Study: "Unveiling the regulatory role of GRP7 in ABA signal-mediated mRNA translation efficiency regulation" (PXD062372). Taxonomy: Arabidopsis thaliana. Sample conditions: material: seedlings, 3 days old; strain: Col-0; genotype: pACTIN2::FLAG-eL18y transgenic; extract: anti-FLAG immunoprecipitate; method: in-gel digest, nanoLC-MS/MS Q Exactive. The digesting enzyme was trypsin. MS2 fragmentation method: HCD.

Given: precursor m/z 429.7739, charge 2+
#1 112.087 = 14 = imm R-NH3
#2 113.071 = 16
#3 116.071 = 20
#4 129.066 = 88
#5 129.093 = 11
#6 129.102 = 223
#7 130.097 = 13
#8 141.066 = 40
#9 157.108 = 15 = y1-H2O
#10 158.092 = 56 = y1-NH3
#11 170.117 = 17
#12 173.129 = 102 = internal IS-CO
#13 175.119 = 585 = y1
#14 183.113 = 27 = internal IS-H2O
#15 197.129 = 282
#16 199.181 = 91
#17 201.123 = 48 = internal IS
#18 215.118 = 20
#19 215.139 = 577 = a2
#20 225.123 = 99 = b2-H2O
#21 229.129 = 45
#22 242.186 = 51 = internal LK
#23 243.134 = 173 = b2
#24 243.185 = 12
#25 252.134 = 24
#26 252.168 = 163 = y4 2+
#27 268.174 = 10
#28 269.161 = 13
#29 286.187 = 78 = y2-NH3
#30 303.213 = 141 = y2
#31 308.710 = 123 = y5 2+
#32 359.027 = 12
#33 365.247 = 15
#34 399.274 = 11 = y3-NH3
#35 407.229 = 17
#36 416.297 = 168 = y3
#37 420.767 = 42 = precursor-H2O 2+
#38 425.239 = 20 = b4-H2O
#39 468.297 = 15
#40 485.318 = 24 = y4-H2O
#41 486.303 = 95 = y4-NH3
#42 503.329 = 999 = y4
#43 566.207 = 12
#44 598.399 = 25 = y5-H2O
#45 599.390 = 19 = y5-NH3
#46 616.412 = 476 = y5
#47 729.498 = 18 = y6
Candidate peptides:
#1 ELISLKR	firm, 99%
Monoisotopic mass: 857.5335 Da
Error: -0.2 ppm
Intensity explained: 81%
Backbone bonds with an ion: 6 of 6
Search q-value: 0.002
Protein: Large ribosomal subunit protein uL30y (RPL7B, P60040)
Position in protein: 61-67
Precursor neutral mass: 857.533 Da
Order not fixed by the main ion series: none